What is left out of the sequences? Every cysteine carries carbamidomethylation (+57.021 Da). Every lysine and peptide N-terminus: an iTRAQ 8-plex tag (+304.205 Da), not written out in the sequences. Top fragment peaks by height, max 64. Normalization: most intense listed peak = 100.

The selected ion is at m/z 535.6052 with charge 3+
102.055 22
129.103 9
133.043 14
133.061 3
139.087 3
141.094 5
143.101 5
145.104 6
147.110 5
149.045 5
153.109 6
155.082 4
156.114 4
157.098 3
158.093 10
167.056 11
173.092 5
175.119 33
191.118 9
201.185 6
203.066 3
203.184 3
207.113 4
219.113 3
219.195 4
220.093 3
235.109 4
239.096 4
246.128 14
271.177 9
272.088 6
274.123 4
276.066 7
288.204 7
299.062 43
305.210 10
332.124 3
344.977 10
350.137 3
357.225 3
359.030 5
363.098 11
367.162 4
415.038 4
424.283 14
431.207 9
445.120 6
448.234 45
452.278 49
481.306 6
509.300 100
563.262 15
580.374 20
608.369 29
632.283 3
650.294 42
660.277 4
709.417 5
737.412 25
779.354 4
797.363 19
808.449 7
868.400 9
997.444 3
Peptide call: FGVEAFSDCLR [confident]
PTMs: only the fixed ones | Formula: C64[13C]7H109N18[15N]O21S | Calculated mass: 1603.7971 Da | Cleavages seen: 10 of 10 | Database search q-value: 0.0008 | Protein: D-beta-hydroxybutyrate dehydrogenase, mitochondrial (Bdh1, P29147) | Position in protein: 213-223 | Order not shown by the fragments: none
Peak annotations: {"102.055": "immonium E", "129.103": "int(GV-CO)", "133.043": "immonium C(cam)", "157.098": "int(GV)", "158.093": "y1-NH3", "175.119": "y1", "191.118": "int(AF-CO)", "203.066": "int(SD)", "207.113": "int(FS-CO)", "219.113": "int(AF)", "235.109": "int(FS)", "246.128": "int(CL-CO)", "271.177": "y2-NH3", "274.123": "int(CL)", "276.066": "int(DC)", "288.204": "y2", "305.210": "tag ion", "332.124": "int(FSD-H2O)", "350.137": "int(FSD)", "363.098": "int(SDC)", "424.283": "a1", "431.207": "y3-NH3", "448.234": "y3", "452.278": "b1", "481.306": "a2", "509.300": "b2", "563.262": "y4", "580.374": "a3", "608.369": "b3", "632.283": "y5-H2O", "650.294": "y5", "709.417": "a4", "737.412": "b4", "779.354": "y6-H2O", "797.363": "y6", "808.449": "b5", "868.400": "y7", "997.444": "y8"}

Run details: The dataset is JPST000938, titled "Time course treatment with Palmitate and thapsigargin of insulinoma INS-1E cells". organism=Rattus rattus. Conditions of this sample: material: INS-1E insulinoma cells; strain: INS-1E. Proteolytic enzyme: trypsin. Measured on LTQ Orbitrap Velos (HCD).